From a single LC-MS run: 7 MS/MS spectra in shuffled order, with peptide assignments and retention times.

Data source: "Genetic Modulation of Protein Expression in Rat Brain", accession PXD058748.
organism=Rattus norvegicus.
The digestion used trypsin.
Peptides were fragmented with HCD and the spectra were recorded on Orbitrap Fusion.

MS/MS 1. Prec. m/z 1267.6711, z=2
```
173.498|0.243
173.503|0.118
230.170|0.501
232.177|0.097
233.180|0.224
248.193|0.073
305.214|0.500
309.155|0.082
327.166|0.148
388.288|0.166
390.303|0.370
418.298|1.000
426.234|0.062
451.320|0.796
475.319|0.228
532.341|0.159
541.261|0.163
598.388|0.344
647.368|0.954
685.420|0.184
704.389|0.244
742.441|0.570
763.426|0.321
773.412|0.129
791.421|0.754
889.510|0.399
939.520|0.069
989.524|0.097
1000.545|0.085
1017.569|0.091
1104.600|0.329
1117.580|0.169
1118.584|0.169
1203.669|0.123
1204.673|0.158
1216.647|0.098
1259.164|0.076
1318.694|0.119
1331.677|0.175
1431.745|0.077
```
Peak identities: b1 = 418.298 | b4 = 647.368 | y1 = 451.320 | b6 = 791.421 | y4 = 742.441 | whole tag = 305.214 | y5 = 889.510 | a1 = 390.303 | y2 = 598.388 | y7 = 1104.600 | a6 = 763.426 | b5 = 704.389 | b2 = 475.319 | y3 = 685.420 | b11 = 1331.677 | b9 iso1 = 1118.584 | b9 = 1117.580 | internal-PTQVD = 541.261 | b3 = 532.341 | y8 iso1 = 1204.673 | internal-PTQ = 327.166 | y11++ = 773.412 | y8 = 1203.669 | y9 = 1318.694 | b10 = 1216.647 | b8 = 989.524 | y6 = 1017.569 | y6-NH3 = 1000.545 | internal-PTQ-H2O = 309.155 | parent-NH3++ = 1259.164 | internal-PTQV = 426.234
Best hit: [TMTpro]-LGGDGSPTQVDVSQFGSFK[TMTpro] [99%]
RT (min): 84.2

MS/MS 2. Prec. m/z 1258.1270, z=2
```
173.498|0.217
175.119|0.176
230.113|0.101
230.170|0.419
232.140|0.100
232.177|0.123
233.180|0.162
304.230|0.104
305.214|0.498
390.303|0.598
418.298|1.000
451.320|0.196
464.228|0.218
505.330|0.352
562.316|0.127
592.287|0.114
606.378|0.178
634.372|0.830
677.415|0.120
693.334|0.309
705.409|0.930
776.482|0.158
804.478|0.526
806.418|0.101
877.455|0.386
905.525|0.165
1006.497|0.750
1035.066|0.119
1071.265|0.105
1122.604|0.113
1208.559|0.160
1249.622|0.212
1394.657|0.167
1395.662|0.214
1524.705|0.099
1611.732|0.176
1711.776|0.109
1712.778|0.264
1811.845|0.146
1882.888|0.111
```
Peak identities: b1 = 418.298 | b4 = 705.409 | b3 = 634.372 | y9 = 1006.497 | a1 = 390.303 | b5 = 804.478 | whole tag = 305.214 | y8 = 877.455 | b2 = 505.330 | y6 = 693.334 | y4 = 464.228 | y13 iso1 = 1395.662 | parent-NH3++ = 1249.622 | a3 = 606.378 | y1 = 175.119 | y13 = 1394.657 | b6 = 905.525 | y11 = 1208.559 | a5 = 776.482 | a4 = 677.415 | y5 = 592.287 | y16 = 1711.776 | internal-TQ = 230.113 | y7 = 806.418 | y2 = 232.140
Best hit: [TMTpro]-LSEAVTSESVSDEAITQTMGR [99%]
RT (min): 73.3

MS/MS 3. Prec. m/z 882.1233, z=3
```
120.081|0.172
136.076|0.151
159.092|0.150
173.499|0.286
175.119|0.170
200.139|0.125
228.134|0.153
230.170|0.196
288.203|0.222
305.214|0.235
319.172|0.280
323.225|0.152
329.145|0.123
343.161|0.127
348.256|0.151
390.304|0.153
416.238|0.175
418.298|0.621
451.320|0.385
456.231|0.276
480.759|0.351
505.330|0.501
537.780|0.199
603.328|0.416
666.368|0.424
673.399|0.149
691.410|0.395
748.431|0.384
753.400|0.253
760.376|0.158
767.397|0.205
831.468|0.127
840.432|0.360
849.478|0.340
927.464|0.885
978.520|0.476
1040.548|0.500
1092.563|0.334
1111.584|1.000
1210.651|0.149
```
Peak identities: y11 = 1111.584 | y9 = 927.464 | b1 = 418.298 | b2 = 505.330 | y10 = 1040.548 | b6 = 978.520 | y6 = 666.368 | b3 = 691.410 | b4 = 748.431 | y8 = 840.432 | b5 = 849.478 | b7 = 1092.563 | y3 = 319.172 | y4 = 456.231 | y7 = 753.400 | whole tag = 305.214 | y1 = 175.119 | internal-NL = 228.134 | a1 = 390.304 | W immonium = 159.092 | y12 = 1210.651 | b3-H2O = 673.399 | internal-NLD = 343.161 | b5-H2O = 831.468 | internal-NL-CO = 200.139 | internal-DNV = 329.145
Best hit: [TMTpro]-LSWGTENLDNVALSSSPIHSGR [99%]
RT (min): 83.9

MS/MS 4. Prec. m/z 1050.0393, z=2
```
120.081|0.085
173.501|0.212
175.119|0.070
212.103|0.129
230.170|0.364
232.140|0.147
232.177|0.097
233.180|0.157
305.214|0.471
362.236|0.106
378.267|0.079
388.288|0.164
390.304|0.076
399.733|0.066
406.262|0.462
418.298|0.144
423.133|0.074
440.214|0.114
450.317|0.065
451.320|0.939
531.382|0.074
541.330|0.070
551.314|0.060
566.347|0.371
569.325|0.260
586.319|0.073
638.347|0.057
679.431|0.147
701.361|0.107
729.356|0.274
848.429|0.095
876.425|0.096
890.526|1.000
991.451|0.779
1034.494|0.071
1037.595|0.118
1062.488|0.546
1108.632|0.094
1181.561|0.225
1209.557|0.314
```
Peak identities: y5 = 890.526 | y1 = 451.320 | b5 = 991.451 | b6 = 1062.488 | whole tag = 305.214 | b1 = 406.262 | y2 = 566.347 | b7 = 1209.557 | b3 = 729.356 | b2 = 569.325 | a7 = 1181.561 | y3 = 679.431 | internal-PN = 212.103 | y6 = 1037.595 | internal-PNID = 440.214 | a3 = 701.361 | b4 = 876.425 | a4 = 848.429 | y7 = 1108.632 | F immonium = 120.081 | a1 = 378.267 | internal-C[Carbamidomethyl]FD = 423.133 | a6 = 1034.494 | a2 = 541.330 | b2-H2O = 551.314
Best hit: [TMTpro]-TYC[Carbamidomethyl]FDAFPNIDK[TMTpro] [99%]
RT (min): 86.9

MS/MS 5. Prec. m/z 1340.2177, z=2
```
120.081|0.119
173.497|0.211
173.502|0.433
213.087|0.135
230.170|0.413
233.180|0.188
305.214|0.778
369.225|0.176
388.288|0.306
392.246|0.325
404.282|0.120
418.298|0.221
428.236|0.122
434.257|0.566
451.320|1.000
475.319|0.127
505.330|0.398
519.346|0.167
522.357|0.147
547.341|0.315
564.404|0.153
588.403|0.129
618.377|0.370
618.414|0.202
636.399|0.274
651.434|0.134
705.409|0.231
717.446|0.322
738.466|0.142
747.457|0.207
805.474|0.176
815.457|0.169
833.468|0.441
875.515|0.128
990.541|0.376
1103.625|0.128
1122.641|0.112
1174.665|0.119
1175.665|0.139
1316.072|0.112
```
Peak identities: y1 = 451.320 | whole tag = 305.214 | b2 = 505.330 | b6 = 990.541 | b1 = 392.246 | b4 = 747.457 | b3 = 618.414 | y2 = 564.404 | y4 = 738.466 | b8 iso1 = 1175.665 | y3 = 651.434 | b7 = 1103.625 | b5 = 875.515 | b8 = 1174.665
Best hit: [TMTpro]-SLLEQDLATYITEC[Carbamidomethyl]SSLK[TMTpro] [99%]
RT (min): 97.2

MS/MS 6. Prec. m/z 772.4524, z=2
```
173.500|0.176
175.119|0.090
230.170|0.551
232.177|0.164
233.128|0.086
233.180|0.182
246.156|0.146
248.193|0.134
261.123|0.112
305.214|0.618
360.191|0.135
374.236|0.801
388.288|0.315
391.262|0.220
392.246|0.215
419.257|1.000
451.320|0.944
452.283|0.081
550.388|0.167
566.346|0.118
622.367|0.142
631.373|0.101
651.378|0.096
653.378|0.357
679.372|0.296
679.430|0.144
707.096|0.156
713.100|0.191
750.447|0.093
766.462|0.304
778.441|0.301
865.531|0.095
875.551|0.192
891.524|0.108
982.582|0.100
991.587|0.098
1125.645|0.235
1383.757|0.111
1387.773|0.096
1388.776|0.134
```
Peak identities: b1 = 419.257 | y1 = 451.320 | whole tag = 305.214 | y3 = 653.378 | y4 = 766.462 | b4 = 778.441 | b3 = 679.372 | y7 = 1125.645 | a1 = 391.262 | internal-PYV = 360.191 | y2 = 566.346 | internal-PY = 261.123 | b5 = 891.524 | a3 = 651.378 | y5 = 865.531 | a4 = 750.447 | internal-PY-CO = 233.128
Best hit: [TMTpro]-NPYVLSDK[TMTpro] [99%]
RT (min): 45.7

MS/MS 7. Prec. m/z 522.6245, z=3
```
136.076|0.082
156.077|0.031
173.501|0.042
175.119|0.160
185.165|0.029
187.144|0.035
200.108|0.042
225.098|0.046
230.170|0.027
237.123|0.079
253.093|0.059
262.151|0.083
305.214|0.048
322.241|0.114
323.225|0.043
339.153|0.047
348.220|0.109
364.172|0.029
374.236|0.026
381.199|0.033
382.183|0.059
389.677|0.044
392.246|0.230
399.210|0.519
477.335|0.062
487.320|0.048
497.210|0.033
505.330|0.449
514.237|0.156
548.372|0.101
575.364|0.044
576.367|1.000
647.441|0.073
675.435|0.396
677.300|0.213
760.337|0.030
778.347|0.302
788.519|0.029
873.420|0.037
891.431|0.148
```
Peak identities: b3 = 576.367 | y3 = 399.210 | b2 = 505.330 | b4 = 675.435 | y6 = 778.347 | b1 = 392.246 | y5 = 677.300 | y1 = 175.119 | y4 = 514.237 | y7 = 891.431 | a3 = 548.372 | y2 = 262.151 | Y immonium = 136.076 | a4 = 647.441 | a2 = 477.335 | y3-NH3 = 382.183 | internal-DH = 253.093 | b2-H2O = 487.320 | whole tag = 305.214 | y5++ = 339.153 | internal-HS = 225.098 | y6++ = 389.677 | y3++ = 200.108 | y7-H2O = 873.420 | y4-NH3 = 497.210 | y3-H2O = 381.199 | y6-H2O = 760.337 | b5 = 788.519
Best hit: [TMTpro]-SLAVLTYDHSR [99%]
RT (min): 45.4